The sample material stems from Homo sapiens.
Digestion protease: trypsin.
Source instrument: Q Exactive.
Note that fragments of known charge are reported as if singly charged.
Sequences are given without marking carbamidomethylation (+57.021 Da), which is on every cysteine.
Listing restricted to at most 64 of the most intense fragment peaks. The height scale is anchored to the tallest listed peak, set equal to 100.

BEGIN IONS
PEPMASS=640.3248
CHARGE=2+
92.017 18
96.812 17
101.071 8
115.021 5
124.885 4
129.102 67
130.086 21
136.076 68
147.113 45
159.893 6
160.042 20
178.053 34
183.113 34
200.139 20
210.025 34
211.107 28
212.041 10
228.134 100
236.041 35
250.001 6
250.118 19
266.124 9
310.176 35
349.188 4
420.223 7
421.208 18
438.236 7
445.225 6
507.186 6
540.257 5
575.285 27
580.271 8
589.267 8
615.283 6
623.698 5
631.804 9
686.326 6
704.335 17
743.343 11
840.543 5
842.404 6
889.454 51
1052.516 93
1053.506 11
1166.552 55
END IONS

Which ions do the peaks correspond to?
y(1) +K (147.113), y(2) +Y (310.176), y(3) +Q (438.236), y(4) +H (575.285), y(5) +E (704.335), y(7) +GK (889.454), y(7)^2 (445.225), y(8) +Y (1052.516), y(9) +N (1166.552), b(2) +LN (228.134), b(7) (842.404), y(1)-H2O (129.102), y(1)-NH3 (130.086), y(3)-H2O (420.223), y(3)-NH3 (421.208), y(5)-H2O (686.326), b(2)-NH3 (211.107), a(2) (200.139), precursor-NH3^2 (631.804), internal HQ (266.124), internal YGK (349.188), Imm-Q (101.071), Imm-Y (136.076)

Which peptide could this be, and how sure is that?
LNYGKEHQYK (99%)

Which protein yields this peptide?
Calsyntenin-1 (CLSTN1, O94985), residues 225 to 234.

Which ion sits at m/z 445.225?
At m/z 445.225: y(7)^2, corresponding to the last 7 residues (GKEHQYK), charge 2+.

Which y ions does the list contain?
y1, y2, y3, y4, y5, y7, y8 and y9.